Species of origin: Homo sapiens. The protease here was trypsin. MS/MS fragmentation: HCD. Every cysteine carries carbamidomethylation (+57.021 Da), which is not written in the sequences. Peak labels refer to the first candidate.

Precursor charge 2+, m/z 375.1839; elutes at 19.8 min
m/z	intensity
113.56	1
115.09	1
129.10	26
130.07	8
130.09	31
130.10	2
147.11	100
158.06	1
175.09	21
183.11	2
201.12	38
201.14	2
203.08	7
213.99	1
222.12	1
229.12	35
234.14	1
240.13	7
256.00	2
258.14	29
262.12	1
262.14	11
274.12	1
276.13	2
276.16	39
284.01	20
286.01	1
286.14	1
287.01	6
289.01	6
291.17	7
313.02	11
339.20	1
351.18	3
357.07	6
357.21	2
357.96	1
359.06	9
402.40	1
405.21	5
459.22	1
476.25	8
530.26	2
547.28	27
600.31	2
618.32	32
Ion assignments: 129.10 -> y1-H2O, 130.09 -> y1-NH3, 147.11 -> y1, 175.09 -> a2, 203.08 -> b2, 234.14 -> y2, 274.12 -> b3, 291.17 -> y3, 405.21 -> y4, 459.22 -> y5-NH3, 476.25 -> y5, 530.26 -> y6-NH3, 547.28 -> y6, 600.31 -> y7-H2O, 618.32 -> y7
Proposed sequence: MAAANGSK - 0.99
Mods: none
Precursor mass error: -0.7 ppm
Share of listed intensity explained: 52%
Bond coverage: 7 of 7
Order not fixed by the main ion series: none